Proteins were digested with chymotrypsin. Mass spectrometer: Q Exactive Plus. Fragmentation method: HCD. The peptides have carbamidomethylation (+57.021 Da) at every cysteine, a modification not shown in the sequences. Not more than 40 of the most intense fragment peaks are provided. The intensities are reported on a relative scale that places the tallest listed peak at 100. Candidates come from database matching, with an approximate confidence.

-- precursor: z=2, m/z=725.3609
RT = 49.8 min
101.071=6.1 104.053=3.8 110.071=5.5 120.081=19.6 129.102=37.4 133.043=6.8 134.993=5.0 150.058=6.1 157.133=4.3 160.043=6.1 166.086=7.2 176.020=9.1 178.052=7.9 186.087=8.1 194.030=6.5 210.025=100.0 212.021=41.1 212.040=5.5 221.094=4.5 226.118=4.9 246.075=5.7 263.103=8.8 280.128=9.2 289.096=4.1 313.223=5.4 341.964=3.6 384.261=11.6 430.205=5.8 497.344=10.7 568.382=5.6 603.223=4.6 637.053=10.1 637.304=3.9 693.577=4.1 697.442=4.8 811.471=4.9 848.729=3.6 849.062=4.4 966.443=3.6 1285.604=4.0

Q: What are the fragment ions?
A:
mz,ion
101.071,imm. Q
120.081,imm. F
133.043,imm. C(cam)
157.133,a2
166.086,y1
263.103,y2-NH3
280.128,y2
313.223,b3
384.261,b4
497.344,b5
568.382,b6
811.471,b8

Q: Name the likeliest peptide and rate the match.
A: LAKAIANECQANF, 99%

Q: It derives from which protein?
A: Transitional endoplasmic reticulum ATPase (VCP, P55072), residues 527 to 539.